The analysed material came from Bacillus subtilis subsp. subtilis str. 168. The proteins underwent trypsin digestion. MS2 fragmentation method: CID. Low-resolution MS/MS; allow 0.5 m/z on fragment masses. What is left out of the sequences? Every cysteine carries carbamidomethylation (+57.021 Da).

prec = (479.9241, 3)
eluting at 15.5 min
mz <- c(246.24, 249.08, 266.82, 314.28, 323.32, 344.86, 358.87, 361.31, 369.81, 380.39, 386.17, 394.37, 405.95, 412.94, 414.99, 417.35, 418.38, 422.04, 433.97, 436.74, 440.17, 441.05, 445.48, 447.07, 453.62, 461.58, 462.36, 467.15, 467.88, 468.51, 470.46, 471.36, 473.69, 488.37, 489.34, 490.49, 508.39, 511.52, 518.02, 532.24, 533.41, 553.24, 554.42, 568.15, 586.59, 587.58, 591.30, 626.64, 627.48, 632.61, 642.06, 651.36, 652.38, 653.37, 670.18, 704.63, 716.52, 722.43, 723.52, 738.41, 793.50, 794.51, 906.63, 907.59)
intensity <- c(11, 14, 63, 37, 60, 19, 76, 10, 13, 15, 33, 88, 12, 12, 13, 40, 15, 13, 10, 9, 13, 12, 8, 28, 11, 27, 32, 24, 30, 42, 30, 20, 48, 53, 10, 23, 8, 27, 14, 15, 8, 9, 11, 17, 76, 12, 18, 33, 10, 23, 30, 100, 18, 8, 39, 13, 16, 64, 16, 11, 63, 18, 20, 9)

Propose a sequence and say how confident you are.
HEHKLAAYALER, 99%

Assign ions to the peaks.
y3 (417.35), y4 (488.37), y5 (651.36), y6 (722.43), y7 (793.50), y8 (906.63), y9(2+) (518.02), y10(2+) (586.59), b4 (532.24), b4(2+) (266.82), b5(2+) (323.32), b6 (716.52), b6(2+) (358.87), b7(2+) (394.37), b9(2+) (511.52), b10(2+) (568.15), b11(2+) (632.61), b3-H2O (386.17), y3 isotope (418.38), y4 isotope (489.34), y5 isotope (652.38), y6 isotope (723.52), y7 isotope (794.51), y8 isotope (907.59)